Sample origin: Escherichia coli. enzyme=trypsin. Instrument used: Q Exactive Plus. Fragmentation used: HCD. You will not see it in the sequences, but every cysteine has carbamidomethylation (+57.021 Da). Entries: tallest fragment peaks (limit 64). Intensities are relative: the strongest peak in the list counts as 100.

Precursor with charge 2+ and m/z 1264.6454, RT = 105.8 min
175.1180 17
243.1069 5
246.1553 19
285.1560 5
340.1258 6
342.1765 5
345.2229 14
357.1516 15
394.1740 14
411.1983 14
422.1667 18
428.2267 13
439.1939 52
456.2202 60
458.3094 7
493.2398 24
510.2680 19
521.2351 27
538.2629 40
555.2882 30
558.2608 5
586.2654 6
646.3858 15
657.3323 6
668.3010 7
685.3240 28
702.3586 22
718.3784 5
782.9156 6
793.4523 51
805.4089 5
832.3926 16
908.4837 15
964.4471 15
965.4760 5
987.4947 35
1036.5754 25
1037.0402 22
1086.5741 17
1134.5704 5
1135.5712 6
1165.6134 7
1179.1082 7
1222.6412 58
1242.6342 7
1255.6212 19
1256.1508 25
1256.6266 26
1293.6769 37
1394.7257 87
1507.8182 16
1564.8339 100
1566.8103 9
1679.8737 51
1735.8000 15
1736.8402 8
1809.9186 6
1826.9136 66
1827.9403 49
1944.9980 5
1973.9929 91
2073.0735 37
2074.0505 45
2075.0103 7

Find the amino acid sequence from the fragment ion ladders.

The precursor, m/z 1264.6454 with charge state 2+, has neutral mass 2527.276 Da.

Beginning at water plus a proton (19.018), read the y ions from the C-terminus:
y1 175.1180: +156.1002 = R
y2 246.1553: +71.0373 = A
y3 345.2229: +99.0676 = V
y4 458.3094: +113.0865 = L/I
y6 646.3858: +188.0764 = possibly G + M, or S + T
y7 793.4523: +147.0665 = F
y8 908.4837: +115.0314 = D
y9 1036.5754: +128.0917 = K
y10 1165.6134: +129.0380 = E
y11 1222.6412: +57.0278 = G
y12 1293.6769: +71.0357 = A
y13 1394.7257: +101.0488 = T
y14 1507.8182: +113.0925 = L/I
y15 1564.8339: +57.0157 = G
y16 1679.8737: +115.0398 = D
y18 1973.9929: +294.1192 = possibly F + F, or F + M(+15.99), or M + Y
y19 2073.0735: +99.0806 = V
From the final y ion to the full peptide (MH+): 455.21 = residues left unassigned

Starting from a proton (1.007), the b series reads from the N-terminus:
b ion 243.1069: +242.0996 = possibly N + Q
b ion 357.1516: +114.0447 = N
b ion 456.2202: +99.0686 = V
b ion 555.2882: +99.0680 = V
b ion 702.3586: +147.0704 = F
b ion 964.4471: +262.0885 = possibly D + F, or M + M
b ion 1134.5704: +170.1233 = possibly A + V, or G + L/I

b 702.3586 plus y 1679.8737 differs from the neutral mass plus two protons by 147.06 = F

Partial sequence: <242.0996>NVVFFDGLTAGEKDF<188.0764>LVAR. Leu and Ile weigh the same, so both are written L.

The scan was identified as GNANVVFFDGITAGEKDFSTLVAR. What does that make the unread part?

242.0996: GNA, 242.102 by calculation
188.0764: ST, 188.080 by calculation
The peptide's calculated mass is 2527.271 Da.

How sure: confident
Marked peaks:
175.1180: y1
246.1553: y2
345.2229: y3
458.3094: y4
646.3858: y6
793.4523: y7
908.4837: y8
1036.5754: y9
1165.6134: y10
1222.6412: y11
1293.6769: y12
1394.7257: y13
1507.8182: y14
1564.8339: y15
782.9156: y15^2
1679.8737: y16
1826.9136: y17
1973.9929: y18
987.4947: y18^2
2073.0735: y19
1037.0402: y19^2
1086.5741: y20^2
1179.1082: y22^2
243.1069: b3
357.1516: b4
456.2202: b5
555.2882: b6
702.3586: b7
964.4471: b9
1134.5704: b11
1735.8000: b17
1809.9186: y17-17
340.1258: b4-17
439.1939: b5-17
538.2629: b6-17
685.3240: b7-17
832.3926: b8-17
428.2267: a5
1255.6212: p-18^2
1256.1508: p-17^2
285.1560: internal ANV
1135.5712: b11 13C